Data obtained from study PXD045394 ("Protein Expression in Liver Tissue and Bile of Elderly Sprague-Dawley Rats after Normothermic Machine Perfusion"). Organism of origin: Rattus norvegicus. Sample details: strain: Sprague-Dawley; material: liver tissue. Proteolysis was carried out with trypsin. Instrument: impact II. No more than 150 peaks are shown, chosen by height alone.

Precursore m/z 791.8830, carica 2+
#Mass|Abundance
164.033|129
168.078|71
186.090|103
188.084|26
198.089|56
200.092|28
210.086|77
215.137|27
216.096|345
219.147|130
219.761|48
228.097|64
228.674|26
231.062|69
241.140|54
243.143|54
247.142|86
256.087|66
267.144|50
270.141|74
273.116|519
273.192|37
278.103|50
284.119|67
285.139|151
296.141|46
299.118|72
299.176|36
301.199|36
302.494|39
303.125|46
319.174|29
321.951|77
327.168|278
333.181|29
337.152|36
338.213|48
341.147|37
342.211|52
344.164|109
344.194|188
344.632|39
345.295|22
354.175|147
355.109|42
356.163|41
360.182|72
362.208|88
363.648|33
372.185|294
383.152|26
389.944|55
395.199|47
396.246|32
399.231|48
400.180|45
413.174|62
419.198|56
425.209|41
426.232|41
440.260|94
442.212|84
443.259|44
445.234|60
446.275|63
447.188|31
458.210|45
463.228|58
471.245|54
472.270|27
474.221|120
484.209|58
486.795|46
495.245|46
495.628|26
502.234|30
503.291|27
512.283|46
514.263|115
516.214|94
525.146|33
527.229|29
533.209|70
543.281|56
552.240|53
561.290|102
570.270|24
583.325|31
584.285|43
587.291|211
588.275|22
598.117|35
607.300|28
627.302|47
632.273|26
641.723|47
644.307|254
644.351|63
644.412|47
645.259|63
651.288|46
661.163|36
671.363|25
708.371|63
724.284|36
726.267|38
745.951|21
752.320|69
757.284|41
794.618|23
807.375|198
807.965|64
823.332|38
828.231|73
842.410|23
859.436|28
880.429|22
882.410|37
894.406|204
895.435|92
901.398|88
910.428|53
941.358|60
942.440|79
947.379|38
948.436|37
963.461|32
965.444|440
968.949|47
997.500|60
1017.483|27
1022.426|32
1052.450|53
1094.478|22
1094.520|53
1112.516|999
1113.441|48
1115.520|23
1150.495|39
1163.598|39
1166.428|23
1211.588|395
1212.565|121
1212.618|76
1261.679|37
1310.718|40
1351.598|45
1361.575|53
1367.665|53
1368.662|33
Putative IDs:
#1 SQGVVFASYGPEWR - 0.99
Theoretical neutral mass: 1581.7576 Da
Bonds covered: 9 of 13
Peak assignments:
1112.516 → y9
273.116 → b3
965.444 → y8
1211.588 → y10
216.096 → b2
372.185 → b4
644.307 → y5
587.291 → y4
894.406 → y7
807.375 → y6
344.194 → a4
354.175 → b4-H2O
219.147 → internal-VF-CO
474.221 → y8-H2O^2
247.142 → internal-VF
198.089 → b2-H2O
1367.665 → y12
1368.662 → y12 isotope
447.188 → internal-YGPE
570.270 → y4-NH3